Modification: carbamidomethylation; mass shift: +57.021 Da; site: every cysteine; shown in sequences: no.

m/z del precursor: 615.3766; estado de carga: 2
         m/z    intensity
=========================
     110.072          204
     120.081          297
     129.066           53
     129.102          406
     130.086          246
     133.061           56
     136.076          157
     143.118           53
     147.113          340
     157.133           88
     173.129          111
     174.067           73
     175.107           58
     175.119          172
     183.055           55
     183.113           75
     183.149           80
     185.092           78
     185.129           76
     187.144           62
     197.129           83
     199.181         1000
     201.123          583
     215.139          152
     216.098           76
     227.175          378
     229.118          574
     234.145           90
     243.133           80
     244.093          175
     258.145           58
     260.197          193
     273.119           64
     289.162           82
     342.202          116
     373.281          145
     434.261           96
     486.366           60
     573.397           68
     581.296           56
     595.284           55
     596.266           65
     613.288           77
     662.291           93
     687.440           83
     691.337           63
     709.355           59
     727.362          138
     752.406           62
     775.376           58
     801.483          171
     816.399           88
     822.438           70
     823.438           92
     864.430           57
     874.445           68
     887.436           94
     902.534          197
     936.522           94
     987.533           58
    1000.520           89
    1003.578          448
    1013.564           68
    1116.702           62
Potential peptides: {"ILTTNNSLLLK": 0.99}
Molecular formula: C55H100N14O17; Calculated monoisotopic mass: 1228.7391 Da; Intensity explained: 42%; Bond coverage: 9 of 10; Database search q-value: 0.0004; Observed mass: 1228.739 Da
Identified fragments: 147.113 (y1) | 260.197 (y2) | 373.281 (y3) | 486.366 (y4) | 573.397 (y5) | 687.440 (y6) | 801.483 (y7) | 902.534 (y8) | 1003.578 (y9) | 227.175 (b2) | 129.102 (y1-H2O) | 130.086 (y1-NH3) | 727.362 (b7-NH3) | 199.181 (a2)

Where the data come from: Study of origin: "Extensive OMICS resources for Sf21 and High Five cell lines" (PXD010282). Species listed for the study: Spodoptera frugiperda and Trichoplusia ni. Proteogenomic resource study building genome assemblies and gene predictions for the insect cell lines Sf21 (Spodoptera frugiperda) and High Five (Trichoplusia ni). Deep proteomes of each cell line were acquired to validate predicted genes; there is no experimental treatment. Recorded for this sample: strain: Sf21; material: cells; extract: tryptic peptides, high pH reversed-phase prefractionated; method: MaxQuant Andromeda peak list, HCD FTMS. The proteins were cleaved with trypsin. Fragment peaks have been charge-reduced to 1+ wherever their charge could be determined.